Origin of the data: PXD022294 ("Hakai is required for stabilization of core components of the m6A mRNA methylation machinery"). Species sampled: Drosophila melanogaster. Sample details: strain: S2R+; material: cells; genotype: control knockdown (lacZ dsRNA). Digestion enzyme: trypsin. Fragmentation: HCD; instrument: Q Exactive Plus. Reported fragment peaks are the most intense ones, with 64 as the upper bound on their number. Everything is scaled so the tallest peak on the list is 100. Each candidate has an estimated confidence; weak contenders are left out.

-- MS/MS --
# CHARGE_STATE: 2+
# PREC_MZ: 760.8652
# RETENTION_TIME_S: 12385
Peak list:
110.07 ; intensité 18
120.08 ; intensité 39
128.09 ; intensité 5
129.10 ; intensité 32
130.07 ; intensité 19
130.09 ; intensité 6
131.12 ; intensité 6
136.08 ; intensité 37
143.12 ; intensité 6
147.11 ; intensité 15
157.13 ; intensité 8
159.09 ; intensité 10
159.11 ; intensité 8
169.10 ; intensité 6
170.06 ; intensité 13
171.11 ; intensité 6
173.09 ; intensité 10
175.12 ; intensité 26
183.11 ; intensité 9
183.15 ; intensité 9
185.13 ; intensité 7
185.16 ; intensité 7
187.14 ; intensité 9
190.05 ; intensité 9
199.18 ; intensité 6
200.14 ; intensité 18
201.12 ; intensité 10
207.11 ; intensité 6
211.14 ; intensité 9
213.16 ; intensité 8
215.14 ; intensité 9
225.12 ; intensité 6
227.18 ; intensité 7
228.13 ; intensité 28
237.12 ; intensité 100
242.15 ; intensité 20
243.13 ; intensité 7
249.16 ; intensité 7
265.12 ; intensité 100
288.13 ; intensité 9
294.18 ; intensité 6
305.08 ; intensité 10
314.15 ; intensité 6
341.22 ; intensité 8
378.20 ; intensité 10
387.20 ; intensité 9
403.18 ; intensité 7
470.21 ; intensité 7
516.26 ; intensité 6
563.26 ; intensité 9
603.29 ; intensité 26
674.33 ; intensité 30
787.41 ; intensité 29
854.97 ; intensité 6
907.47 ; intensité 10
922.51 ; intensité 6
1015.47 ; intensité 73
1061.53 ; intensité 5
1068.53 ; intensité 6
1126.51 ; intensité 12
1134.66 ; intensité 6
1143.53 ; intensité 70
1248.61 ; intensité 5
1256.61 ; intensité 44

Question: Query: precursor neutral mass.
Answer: It is 1519.716 Da, since (m/z − 1.00728) × 2 gives that value.

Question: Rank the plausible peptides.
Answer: TYIQC(+125.05)LASIC(+125.05)R (high, 99%)

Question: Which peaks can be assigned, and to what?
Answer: 237.12: a2, 265.12: b2, 1015.47: y7, 1143.53: y8, 1256.61: y9, 136.08: Y immonium, 674.33: y5, 787.41: y6, 175.12: y1, 603.29: y4, 242.15: int. IQ, 1126.51: y8-NH3, 201.12: int. SI, 378.20: b3, 563.26: y8-H2O^2, 183.11: int. SI-H2O, 157.13: int. LA-CO, 403.18: y2, 470.21: int. IQC(+125.05), 185.13: int. LA, 516.26: y3

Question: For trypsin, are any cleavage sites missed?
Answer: Zero.

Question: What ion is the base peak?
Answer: m/z 237.12 is due to a2, that is, the first 2 residues (TY), charge 1+, minus CO.